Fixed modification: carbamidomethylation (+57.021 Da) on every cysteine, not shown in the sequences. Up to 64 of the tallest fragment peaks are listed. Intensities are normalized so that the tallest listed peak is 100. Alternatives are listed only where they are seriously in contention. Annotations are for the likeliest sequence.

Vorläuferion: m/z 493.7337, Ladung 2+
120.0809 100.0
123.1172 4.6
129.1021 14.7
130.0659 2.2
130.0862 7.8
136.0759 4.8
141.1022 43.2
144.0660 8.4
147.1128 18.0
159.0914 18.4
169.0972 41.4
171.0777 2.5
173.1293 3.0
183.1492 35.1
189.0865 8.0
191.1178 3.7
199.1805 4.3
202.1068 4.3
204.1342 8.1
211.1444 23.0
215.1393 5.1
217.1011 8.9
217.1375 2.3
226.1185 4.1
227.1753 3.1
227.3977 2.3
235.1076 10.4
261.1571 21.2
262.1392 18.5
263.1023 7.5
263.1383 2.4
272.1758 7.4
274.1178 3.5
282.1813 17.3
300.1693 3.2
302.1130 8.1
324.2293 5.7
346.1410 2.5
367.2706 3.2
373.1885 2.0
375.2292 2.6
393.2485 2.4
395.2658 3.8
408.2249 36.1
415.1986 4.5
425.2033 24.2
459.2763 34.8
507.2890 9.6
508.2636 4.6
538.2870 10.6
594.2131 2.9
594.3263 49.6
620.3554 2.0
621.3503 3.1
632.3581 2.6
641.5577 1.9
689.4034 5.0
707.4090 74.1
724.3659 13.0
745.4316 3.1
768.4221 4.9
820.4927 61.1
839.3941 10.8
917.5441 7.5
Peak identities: 147.11 y_1 +K, 262.14 y_2 +D, 425.20 y_3 +Y, 538.29 y_4 +L, 724.37 y_5 +W, 839.39 y_6 +D, 263.10 b_2 +FD, 129.10 y_1-H2O, 130.09 y_1-NH3, 235.11 a_2, 415.20 int DWL, 120.08 imm F, 136.08 imm Y, 159.09 imm W
Ranked matches: {"FDWLYDK": "99%"}
Mods: none; Molecular formula: C49H63N9O13; Precursor error: -1.7 ppm; Intensity explained: 30%; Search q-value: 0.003; Taxon: Escherichia coli; Precursor neutral mass: 985.453 Da; Order not shown by the fragments: none

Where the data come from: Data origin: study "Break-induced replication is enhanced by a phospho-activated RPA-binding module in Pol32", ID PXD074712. Species listed for the study: Escherichia coli and Saccharomyces cerevisiae. Conditions of this sample: material: recombinant Trx-Pol32 RBM (aa 248-264) fusion protein expressed in E. coli; treatment: in vitro kinase reaction with TAP-tagged Cka2. Enzymatic digestion was performed using trypsin. Instrument: Orbitrap Exploris 480, HCD.